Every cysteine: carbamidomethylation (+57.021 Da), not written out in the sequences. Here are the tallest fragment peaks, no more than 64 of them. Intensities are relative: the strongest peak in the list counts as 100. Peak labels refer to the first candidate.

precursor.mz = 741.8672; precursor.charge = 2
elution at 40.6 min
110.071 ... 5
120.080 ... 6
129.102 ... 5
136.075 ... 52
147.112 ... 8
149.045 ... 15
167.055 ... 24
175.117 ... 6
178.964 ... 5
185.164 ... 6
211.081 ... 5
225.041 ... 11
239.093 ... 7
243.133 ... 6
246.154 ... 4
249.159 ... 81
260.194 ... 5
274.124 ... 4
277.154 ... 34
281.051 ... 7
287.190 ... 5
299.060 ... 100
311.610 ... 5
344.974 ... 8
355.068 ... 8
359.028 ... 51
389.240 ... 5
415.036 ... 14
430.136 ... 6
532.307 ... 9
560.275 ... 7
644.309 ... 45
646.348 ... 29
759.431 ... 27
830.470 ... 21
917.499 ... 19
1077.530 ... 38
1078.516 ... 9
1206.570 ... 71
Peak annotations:
129.102,y1-H2O
136.075,Y immonium
147.112,y1
243.133,internal-IE
249.159,a2
260.194,y2
277.154,b2
532.307,y5
646.348,y6
759.431,y7
830.470,y8
917.499,y9
1077.530,y10
1206.570,y11
Best hit: YIECSALNGTNLK
Match probability: 0.50
Other candidates: YIECSALNGTNIK (0.50)
I/L variants: identical fragment masses.

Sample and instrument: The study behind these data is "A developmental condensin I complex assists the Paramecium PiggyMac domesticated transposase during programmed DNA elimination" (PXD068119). Sample from Paramecium tetraurelia. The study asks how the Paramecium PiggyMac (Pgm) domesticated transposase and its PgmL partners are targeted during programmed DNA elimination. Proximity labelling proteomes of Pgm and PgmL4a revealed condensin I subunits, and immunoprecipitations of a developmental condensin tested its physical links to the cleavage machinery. Digestion protease: trypsin. Data acquired on timsTOF Pro 2.